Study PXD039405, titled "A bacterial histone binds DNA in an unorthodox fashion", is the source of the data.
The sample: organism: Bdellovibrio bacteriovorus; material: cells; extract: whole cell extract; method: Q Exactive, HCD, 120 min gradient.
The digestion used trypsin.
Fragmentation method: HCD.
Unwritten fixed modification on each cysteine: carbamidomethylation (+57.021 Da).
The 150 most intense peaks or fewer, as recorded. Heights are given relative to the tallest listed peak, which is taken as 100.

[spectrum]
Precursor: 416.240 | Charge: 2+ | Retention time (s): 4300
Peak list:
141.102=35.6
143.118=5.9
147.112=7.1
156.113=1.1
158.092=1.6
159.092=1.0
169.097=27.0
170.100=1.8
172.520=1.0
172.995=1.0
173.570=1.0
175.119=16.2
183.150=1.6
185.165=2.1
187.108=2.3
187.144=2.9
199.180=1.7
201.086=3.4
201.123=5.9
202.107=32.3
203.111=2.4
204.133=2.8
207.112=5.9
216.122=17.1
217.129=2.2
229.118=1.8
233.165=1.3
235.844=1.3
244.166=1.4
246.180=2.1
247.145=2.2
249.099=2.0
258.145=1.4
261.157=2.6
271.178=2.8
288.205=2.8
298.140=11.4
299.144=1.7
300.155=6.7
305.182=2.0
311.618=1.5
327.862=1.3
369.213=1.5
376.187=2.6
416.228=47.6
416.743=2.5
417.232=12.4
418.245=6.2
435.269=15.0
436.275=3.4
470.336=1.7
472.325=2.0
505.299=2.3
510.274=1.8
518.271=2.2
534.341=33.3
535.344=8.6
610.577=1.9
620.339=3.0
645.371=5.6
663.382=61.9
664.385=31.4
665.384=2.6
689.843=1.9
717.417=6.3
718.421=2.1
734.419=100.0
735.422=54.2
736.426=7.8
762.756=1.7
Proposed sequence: PAEVFLR [very high, 99%]
Molecular formula: C39H62N10O10 | Calculated monoisotopic mass: 830.4650 Da | Matched intensity: 69% | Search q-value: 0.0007
Fragment ions: y6 at 734.419, y5 at 663.382, y6 iso1 at 735.422, a2 at 141.102, y4 at 534.341, y5 iso1 at 664.385, b2 at 169.097, y1 at 175.119, y3 at 435.269, b3 at 298.140, y4 iso1 at 535.344, y6 iso2 at 736.426, AEV internal at 300.155, y3-NH3 at 418.245, EV-CO internal at 201.123, y5-H2O at 645.371, y3 iso1 at 436.275, AE internal at 201.086, y2 at 288.205, y2-NH3 at 271.178, y5 iso2 at 665.384, EVF internal at 376.187, VF internal at 247.145, b2 iso1 at 170.100, EV internal at 229.118, b3 iso1 at 299.144, y1-NH3 at 158.092